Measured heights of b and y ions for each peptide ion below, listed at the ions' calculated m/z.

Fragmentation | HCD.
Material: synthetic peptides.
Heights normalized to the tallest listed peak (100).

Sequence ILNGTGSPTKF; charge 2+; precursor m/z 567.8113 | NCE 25
166.086 72 y1
227.175 38 b2
294.181 4 y2
341.218 7 b3
454.727 6 y9(2+)
485.272 2 b10(2+)
492.282 13 y4
511.269 6 y10(2+)
579.314 3 y5
636.335 13 y6
737.383 7 y7
740.394 2 b8
794.404 27 y8
841.441 9 b9
908.447 100 y9
1021.531 19 y10

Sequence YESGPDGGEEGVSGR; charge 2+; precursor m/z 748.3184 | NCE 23
175.119 1 y1
232.140 5 y2
293.113 24 b2
319.172 19 y3
380.145 11 b3
418.241 2 y4
437.167 5 b4
475.262 8 y5
530.239 15 y11(2+)
534.219 1 b5
558.749 15 y12(2+)
602.265 100 y13(2+)
604.305 7 y6
649.246 9 b6
666.787 8 y14(2+)
706.268 3 b7
733.348 4 y7
763.289 2 b8
790.369 8 y8
847.390 16 y9
892.332 3 b9
962.417 3 y10
1021.375 3 b10
1059.470 17 y11
1078.396 1 b11
1116.492 13 y12
1177.464 7 b12
1203.524 25 y13
1264.496 1 b13
1332.566 1 y14

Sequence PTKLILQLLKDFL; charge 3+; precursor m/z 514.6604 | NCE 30
132.102 66 y1
199.108 12 b2
277.189 17 b5(2+)
279.170 20 y2
327.203 22 b3
333.731 23 b6(2+)
397.760 50 b7(2+)
440.287 52 b4
454.302 29 b8(2+)
522.292 63 y4
553.371 62 b5
632.405 51 b11(2+)
635.376 100 y5
666.455 34 b6
722.961 34 y12(2+)
748.460 90 y6
794.513 34 b7
876.519 19 y7

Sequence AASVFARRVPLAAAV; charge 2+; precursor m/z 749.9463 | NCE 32
118.086 27 y1
143.081 66 b2
189.123 86 y2
230.114 63 b3
260.160 21 y3
329.182 24 b4
331.198 13 y4
430.248 50 b8(2+)
476.250 11 b5
479.783 19 b9(2+)
512.325 12 y10(2+)
528.309 9 b10(2+)
541.334 74 y6
584.851 36 b11(2+)
585.859 25 y11(2+)
620.370 53 b12(2+)
635.393 19 y12(2+)
640.403 17 y7
655.888 76 b13(2+)
678.909 16 y13(2+)
691.407 100 b14(2+)
703.389 21 b7
714.428 6 y14(2+)
796.504 29 y8
859.490 15 b8
958.558 14 b9
1170.711 5 y11

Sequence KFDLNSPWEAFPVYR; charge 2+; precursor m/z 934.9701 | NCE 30
175.119 12 y1
276.171 8 b2
338.182 6 y2
391.198 13 b3
504.282 12 b4
534.303 40 y4
618.325 7 b5
681.372 17 y5
705.357 15 b6
752.409 21 y6
802.409 2 b7
881.452 11 y7
1067.531 8 y8
1117.531 2 b9
1164.584 100 y9
1188.568 5 b10
1251.616 45 y10
1335.637 13 b11
1365.659 34 y11
1478.743 15 y12
1593.770 15 y13
1740.838 8 y14

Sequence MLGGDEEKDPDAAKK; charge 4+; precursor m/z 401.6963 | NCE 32
147.113 56 y1
173.626 1 y3(2+)
209.145 21 y4(2+)
245.132 18 b2
275.208 36 y2
315.184 59 y6(2+)
346.245 33 y3
372.698 5 y7(2+)
415.870 2 y11(3+)
417.282 67 y4
434.877 4 y12(3+)
436.745 9 y8(2+)
474.202 2 b5
501.267 19 y9(2+)
532.309 36 y5
565.788 10 y10(2+)
623.302 16 y11(2+)
629.362 100 y6
651.812 12 y12(2+)
680.323 64 y13(2+)
732.287 18 b7
744.389 31 y7
872.484 14 y8
1001.526 5 y9

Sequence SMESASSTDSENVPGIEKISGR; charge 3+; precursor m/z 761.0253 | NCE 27
175.119 3 y1
219.080 39 b2
232.140 2 y2
319.172 8 y3
348.122 20 b3
432.257 5 y4
435.154 15 b4
478.780 62 y9(2+)
506.192 8 b5
528.314 3 y10(2+)
560.352 3 y5
585.336 5 y11(2+)
593.224 4 b6
649.857 3 y12(2+)
689.394 9 y6
693.373 15 y13(2+)
750.886 14 y14(2+)
801.410 19 y15(2+)
844.926 32 y16(2+)
859.500 5 y8
888.442 71 y17(2+)
923.961 43 y18(2+)
956.552 100 y9
967.477 48 y19(2+)
1031.998 74 y20(2+)
1055.621 5 y10
1169.664 5 y11
1226.448 4 b12

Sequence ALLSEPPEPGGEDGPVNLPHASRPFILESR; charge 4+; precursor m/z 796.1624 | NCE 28
175.119 2 y1
185.128 18 b2
262.151 11 y2
298.213 7 b3
385.245 3 b4
438.242 2 y11(3+)
470.593 5 y12(3+)
508.288 1 y13(3+)
514.287 4 b5
546.302 1 y14(3+)
552.812 1 y9(2+)
588.330 2 y10(2+)
611.340 1 b6
611.676 2 y16(3+)
630.683 2 y17(3+)
656.860 3 y11(2+)
669.025 1 y18(3+)
705.386 35 y12(2+)
708.393 1 b7
750.054 2 y21(3+)
761.928 3 y13(2+)
782.405 29 y22(3+)
818.950 11 y14(2+)
825.419 1 y23(3+)
857.770 5 y24(3+)
861.483 2 y7
868.484 2 y15(2+)
890.121 100 y25(3+)
917.010 5 y16(2+)
945.521 22 y17(2+)
1003.034 5 y18(2+)
1067.556 1 y19(2+)
1096.066 2 y20(2+)
1124.577 3 y21(2+)
1173.104 15 y22(2+)
1237.625 1 y23(2+)
1286.151 2 y24(2+)

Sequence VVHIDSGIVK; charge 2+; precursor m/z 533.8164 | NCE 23
147.113 4 y1
199.144 4 b2
246.181 3 y2
336.203 13 b3
411.229 1 b8(2+)
416.287 1 y4
434.748 100 y8(2+)
449.287 3 b4
460.764 1 b9(2+)
484.282 10 y9(2+)
503.319 3 y5
564.314 2 b5
618.346 6 y6
651.346 1 b6
708.367 1 b7
731.430 10 y7
821.452 3 b8
868.489 7 y8
920.520 2 b9
967.557 1 y9

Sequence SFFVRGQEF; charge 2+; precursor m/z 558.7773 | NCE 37
166.086 28 y1
235.108 28 b2
295.129 2 y2
382.176 7 b3
480.209 1 y4
481.245 1 b4
636.310 18 y5
637.346 7 b5
694.367 3 b6
735.378 53 y6
822.426 8 b7
882.447 100 y7
951.468 7 b8
1029.515 2 y8

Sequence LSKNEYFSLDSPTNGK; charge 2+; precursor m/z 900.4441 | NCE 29
147.113 12 y1
204.134 19 y2
318.177 20 y3
329.218 10 b3
419.225 8 y4
443.261 32 b4
516.278 88 y5
572.304 31 b5
603.310 98 y6
718.337 54 y7
735.367 25 b6
800.386 85 y14(2+)
831.421 33 y8
843.902 45 y15(2+)
882.436 50 b7
918.453 93 y9
969.468 11 b8
1065.521 100 y10
1082.552 13 b9
1197.579 26 b10
1228.584 82 y11
1284.611 9 b11
1357.627 40 y12
1471.670 69 y13
1482.711 6 b13
1596.754 9 b14

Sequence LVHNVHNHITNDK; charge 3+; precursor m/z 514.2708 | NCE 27
147.113 7 y1
213.160 9 b2
262.140 3 y2
350.219 12 b3
364.190 7 y6(2+)
376.183 4 y3
407.720 3 b7(2+)
421.212 11 y7(2+)
464.262 3 b4
476.249 9 b8(2+)
477.230 14 y4
489.741 4 y8(2+)
532.791 3 b9(2+)
539.275 6 y9(2+)
590.314 12 y5
596.297 33 y10(2+)
640.336 3 b11(2+)
664.826 100 y11(2+)
697.850 13 b12(2+)
714.361 11 y12(2+)
727.373 7 y6
814.432 3 b7
841.416 5 y7
978.475 3 y8
1077.544 3 y9

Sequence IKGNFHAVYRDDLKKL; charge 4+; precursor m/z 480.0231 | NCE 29
132.102 18 y1
242.186 8 b2
251.192 1 y4(2+)
260.197 26 y2
349.193 7 b6(2+)
384.711 2 b7(2+)
388.292 3 y3
413.251 1 b4
434.563 1 b11(3+)
453.258 6 y11(3+)
472.905 3 b12(3+)
501.376 5 y4
502.281 4 y12(3+)
510.600 2 b13(3+)
525.801 2 y8(2+)
540.295 3 y13(3+)
553.298 12 b14(3+)
559.302 100 y14(3+)
575.335 7 y9(2+)
595.997 11 b15(3+)
602.000 94 y15(3+)
610.854 22 y10(2+)
616.403 1 y5
679.383 10 y11(2+)
697.378 1 b6
708.855 16 b12(2+)
752.917 3 y12(2+)
765.397 3 b13(2+)
809.939 1 y13(2+)
829.444 3 b14(2+)
838.449 5 y14(2+)
1416.702 1 b12

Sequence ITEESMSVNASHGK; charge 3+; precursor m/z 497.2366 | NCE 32
147.113 4 y1
204.134 21 y2
215.139 34 b2
307.156 5 y6(2+)
341.193 37 y3
356.690 5 y7(2+)
400.206 9 y8(2+)
428.225 36 y4
465.727 7 y9(2+)
473.224 3 b4
499.262 34 y5
509.243 14 y10(2+)
560.256 5 b5
573.764 14 y11(2+)
613.305 98 y6
638.285 9 y12(2+)
688.809 20 y13(2+)
691.297 2 b6
712.374 42 y7
778.329 2 b7
799.406 100 y8
930.446 31 y9
1017.478 49 y10
1146.521 28 y11